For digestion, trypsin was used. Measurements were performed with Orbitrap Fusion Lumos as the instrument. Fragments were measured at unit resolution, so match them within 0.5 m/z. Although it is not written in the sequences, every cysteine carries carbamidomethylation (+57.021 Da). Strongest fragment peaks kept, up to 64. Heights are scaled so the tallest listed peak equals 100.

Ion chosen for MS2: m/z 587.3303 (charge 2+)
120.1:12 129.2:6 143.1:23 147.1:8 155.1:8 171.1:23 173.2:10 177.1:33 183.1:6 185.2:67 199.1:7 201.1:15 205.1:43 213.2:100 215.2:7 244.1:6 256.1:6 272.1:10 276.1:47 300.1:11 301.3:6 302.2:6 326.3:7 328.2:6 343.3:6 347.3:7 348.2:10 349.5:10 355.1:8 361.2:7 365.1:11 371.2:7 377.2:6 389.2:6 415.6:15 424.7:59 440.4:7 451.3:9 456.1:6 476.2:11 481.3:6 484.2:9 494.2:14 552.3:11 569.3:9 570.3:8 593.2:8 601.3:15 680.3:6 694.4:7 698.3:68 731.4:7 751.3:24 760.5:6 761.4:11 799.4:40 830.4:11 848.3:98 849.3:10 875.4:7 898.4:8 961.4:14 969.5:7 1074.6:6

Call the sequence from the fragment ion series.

Precursor: m/z 587.3303; charge: 2+; neutral mass: 1172.646 Da.

y series read C-terminus first; origin at water plus a proton (19.018):
y1 147.1: +128.1 = K/Q
y 365.1: +218.0 = possibly A + F, or A + M(+15.99), or M + S (order not shown)
y 494.2: +129.1 = E
y 593.2: +99.0 = V
y 694.4: +101.2 = T
y 751.3: +56.9 = G
y 848.3: +97.0 = P
y 961.4: +113.1 = L/I
y 1074.6: +113.2 = L/I
Mass difference, last y ion to MH+: 99.1 = V

b series, reading in from the N-terminus, initial value a proton (1.007):
b2 213.2: +212.2 = possibly D + P, or L/I + V (order not shown)
b3 326.3: +113.1 = L/I
b 680.3: +354.0 = an unassigned stretch
Between the last b ion and the whole peptide (MH+ - H2O): 475.3 = an unassigned stretch

What the steps support is VLLPGTVE[218.0](K/Q); they leave the rest open. Mass does not tell L from I, so L stands for either.

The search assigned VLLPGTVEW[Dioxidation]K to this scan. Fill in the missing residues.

218.0: W[Dioxidation], 218.069 by calculation
Peptide mass: 1172.644 Da (calculated).

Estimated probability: 90%
Fragment assignments:
mz,ion
129.2,y1-18
147.1,y1
185.2,a2
213.2,b2
326.3,b3
365.1,y2
415.6,y7-18^2
424.7,y7^2
476.2,y3-18
481.3,y8^2
494.2,y3
593.2,y4
680.3,b7
694.4,y5
751.3,y6
830.4,y7-18
848.3,y7
849.3,y7 M+1
961.4,y8
1074.6,y9